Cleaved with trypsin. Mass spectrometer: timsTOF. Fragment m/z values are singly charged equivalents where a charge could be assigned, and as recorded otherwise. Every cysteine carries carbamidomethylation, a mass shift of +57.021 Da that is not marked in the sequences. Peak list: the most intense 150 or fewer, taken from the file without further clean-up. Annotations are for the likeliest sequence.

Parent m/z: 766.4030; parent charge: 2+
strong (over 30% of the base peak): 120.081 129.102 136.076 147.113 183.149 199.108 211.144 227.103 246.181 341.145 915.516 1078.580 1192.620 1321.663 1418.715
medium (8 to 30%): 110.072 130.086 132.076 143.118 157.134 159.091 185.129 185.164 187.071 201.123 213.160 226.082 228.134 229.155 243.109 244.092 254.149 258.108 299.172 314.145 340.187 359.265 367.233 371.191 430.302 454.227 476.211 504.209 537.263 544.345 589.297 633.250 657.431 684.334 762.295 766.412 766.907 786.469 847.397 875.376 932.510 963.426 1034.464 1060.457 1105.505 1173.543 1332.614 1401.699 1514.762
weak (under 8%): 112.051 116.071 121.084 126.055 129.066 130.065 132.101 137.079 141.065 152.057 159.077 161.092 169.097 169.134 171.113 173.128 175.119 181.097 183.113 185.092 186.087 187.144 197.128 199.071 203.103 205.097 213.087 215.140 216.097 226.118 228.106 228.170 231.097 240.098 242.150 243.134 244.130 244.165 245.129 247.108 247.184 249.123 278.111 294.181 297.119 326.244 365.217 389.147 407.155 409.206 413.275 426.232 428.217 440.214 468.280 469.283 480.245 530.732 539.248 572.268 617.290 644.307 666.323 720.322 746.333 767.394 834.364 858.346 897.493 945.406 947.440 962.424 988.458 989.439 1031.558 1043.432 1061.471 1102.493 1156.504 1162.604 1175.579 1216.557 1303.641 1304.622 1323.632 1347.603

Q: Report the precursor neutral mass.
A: Applying (m/z − 1.00728) × 2 yields 1530.791 Da.

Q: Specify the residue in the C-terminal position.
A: That is lysine (K).

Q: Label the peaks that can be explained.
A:
147.113: y1 +K
246.181: y2 +V
359.265: y3 +L
430.302: y4 +A
544.345: y5 +N
657.431: y6 +L
786.469: y7 +E
915.516: y8 +E
1078.580: y9 +Y
1192.620: y10 +N
1321.663: y11 +E
1418.715: y12 +P
211.144: b2 +LP
340.187: b3 +E
454.227: b4 +N
617.290: b5 +Y
746.333: b6 +E
875.376: b7 +E
988.458: b8 +L
1173.543: b10 +NA
129.102: y1-H2O
130.086: y1-NH3
228.170: y2-H2O
229.155: y2-NH3
413.275: y4-NH3
1303.641: y11-H2O
1401.699: y12-NH3
858.346: b7-NH3
183.149: a2
426.232: a4
589.297: a5
157.134: internal-AL-CO
185.129: internal-AL
185.164: internal-LV-CO
186.087: internal-NA
199.108: internal-PE-CO
213.160: internal-LV
215.140: internal-EL-CO
216.097: internal-EN-CO
226.082: internal-EN-H2O
227.103: internal-PE
228.134: internal-LN
243.134: internal-EL
244.092: internal-EN
278.111: internal-NY
299.172: internal-LNA
341.145: internal-PEN
389.147: internal-ENY-H2O
407.155: internal-ENY
428.217: internal-ELNA
504.209: internal-PENY
633.250: internal-PENYE
762.295: internal-PENYEE
136.076: immonium Y
137.079: immonium Y 13C
228.106: internal-PE 13C
247.184: y2 13C

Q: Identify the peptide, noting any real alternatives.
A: LPENYEELNALVK
Assignment confidence: secure, 99%

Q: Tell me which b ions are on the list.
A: b2, b3, b4, b5, b6, b7, b8 and b10.